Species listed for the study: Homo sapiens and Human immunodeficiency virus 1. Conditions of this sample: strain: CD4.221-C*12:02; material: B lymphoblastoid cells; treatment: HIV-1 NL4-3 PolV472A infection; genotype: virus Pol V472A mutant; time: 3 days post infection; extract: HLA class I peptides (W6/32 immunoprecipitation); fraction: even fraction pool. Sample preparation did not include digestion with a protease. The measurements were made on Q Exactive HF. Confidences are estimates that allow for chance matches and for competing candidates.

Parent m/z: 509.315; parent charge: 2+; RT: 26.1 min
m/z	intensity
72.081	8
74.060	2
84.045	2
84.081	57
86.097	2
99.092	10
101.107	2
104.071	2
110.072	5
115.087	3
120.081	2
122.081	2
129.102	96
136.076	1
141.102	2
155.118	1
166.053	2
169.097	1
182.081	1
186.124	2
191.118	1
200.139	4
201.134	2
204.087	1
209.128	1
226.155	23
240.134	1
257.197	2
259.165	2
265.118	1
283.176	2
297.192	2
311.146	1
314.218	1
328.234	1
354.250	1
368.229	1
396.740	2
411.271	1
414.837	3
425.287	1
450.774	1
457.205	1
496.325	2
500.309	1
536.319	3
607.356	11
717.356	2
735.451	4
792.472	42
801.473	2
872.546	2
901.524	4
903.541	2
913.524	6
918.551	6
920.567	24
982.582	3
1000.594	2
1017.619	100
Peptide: PKGKAYRVV, 0.99
PTMs: none; Explained intensity: 61%; Protein match: Distal membrane-arm assembly complex protein 1 (DMAC1, Q96GE9); Precursor neutral mass: 1016.615 Da
Matched peaks: 1017.62 is p, 84.08 is imm(K-NH3), 792.47 is y7, 920.57 is y8, 226.16 is b2, 607.36 is y5, 72.08 is imm(V), 735.45 is y6, 536.32 is y4, 283.18 is b3, 903.54 is y8-NH3, 396.74 is y7++, 801.47 is b7, 101.11 is imm(K), 411.27 is b4, 368.23 is y6++, 136.08 is imm(Y), 314.22 is internal KGK, 450.77 is b8++, 209.13 is b2-NH3, 500.31 is p-H2O++